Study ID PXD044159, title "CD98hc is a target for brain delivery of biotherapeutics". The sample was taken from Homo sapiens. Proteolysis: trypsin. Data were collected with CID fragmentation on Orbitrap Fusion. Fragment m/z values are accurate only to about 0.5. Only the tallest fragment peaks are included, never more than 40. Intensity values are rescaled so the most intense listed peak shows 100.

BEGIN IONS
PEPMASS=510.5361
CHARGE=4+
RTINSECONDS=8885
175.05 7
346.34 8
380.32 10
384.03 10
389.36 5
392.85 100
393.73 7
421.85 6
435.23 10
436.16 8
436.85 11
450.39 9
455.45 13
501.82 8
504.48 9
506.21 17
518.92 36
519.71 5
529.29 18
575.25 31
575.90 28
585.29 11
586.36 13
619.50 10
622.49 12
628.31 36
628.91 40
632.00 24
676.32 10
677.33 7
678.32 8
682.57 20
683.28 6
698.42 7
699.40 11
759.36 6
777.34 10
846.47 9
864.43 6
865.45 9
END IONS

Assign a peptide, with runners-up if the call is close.
(tmt)-DALFTILHDLRPQDR [99%]

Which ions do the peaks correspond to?
175.05 -> y1, 346.34 -> y8 3+, 384.03 -> y9 3+, 392.85 -> y6 2+, 421.85 -> y10 3+, 450.39 -> y7 2+, 455.45 -> y11 3+, 504.48 -> y12 3+, 506.21 -> parent-H2O 4+, 518.92 -> y8 2+, 529.29 -> b3, 575.25 -> y9 2+, 619.50 -> b9-H2O 2+, 622.49 -> b14 3+, 628.31 -> b9 2+, 632.00 -> y10 2+, 676.32 -> b4, 682.57 -> y11 2+, 759.36 -> b5-H2O, 777.34 -> b5

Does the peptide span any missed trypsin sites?
No, none.

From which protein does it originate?
Inter-alpha-trypsin inhibitor heavy chain H5 (ITIH5, Q86UX2), residues 316 to 330.

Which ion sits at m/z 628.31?
The peak at m/z 628.31 comes from b9 2+, that is, the first 9 residues (DALFTILHD), charge 2+.

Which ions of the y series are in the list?
y1, y6, y7, y8, y9, y10, y11 and y12.